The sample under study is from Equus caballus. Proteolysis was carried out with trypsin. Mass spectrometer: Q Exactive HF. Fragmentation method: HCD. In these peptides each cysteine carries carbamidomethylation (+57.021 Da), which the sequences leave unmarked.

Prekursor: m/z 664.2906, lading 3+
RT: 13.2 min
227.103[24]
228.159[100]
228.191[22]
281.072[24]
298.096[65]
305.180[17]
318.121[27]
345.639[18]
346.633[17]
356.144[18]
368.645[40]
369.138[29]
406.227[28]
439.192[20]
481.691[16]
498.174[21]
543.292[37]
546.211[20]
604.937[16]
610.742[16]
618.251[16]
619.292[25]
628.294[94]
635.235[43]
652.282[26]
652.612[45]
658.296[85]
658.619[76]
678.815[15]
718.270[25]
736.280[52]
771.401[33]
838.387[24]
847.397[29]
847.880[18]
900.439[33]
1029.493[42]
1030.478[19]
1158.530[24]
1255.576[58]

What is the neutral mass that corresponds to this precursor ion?
1989.850 Da, obtained as 3 × (m/z − 1.00728).

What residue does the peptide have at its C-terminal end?
Lysine (K)

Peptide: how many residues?
Residue count: 17.

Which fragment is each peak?
PE internal 227.103
b2 298.096
y3 305.180
b5(2+) 318.121
PEE internal 356.144
b6(2+) 368.645
b3 369.138
y4 406.227
AEHT internal 439.192
b8(2+) 481.691
b4 498.174
y5 543.292
b9(2+) 546.211
b10(2+) 610.742
y11-18(2+) 619.292
y11(2+) 628.294
b5 635.235
precursor-18(3+) 658.296
precursor-17(3+) 658.619
y12(2+) 678.815
b6-18 718.270
b6 736.280
y7 771.401
y15-18(2+) 838.387
y15(2+) 847.397
y8 900.439
y9 1029.493
y10 1158.530
y11 1255.576

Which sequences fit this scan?
CHAEHTPEEEIDHTGTK
Match probability: 99%
Other candidates: none in contention

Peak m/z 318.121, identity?
Peak m/z 318.121 -> b5(2+): the first 5 residues (CHAEH), charge 2+.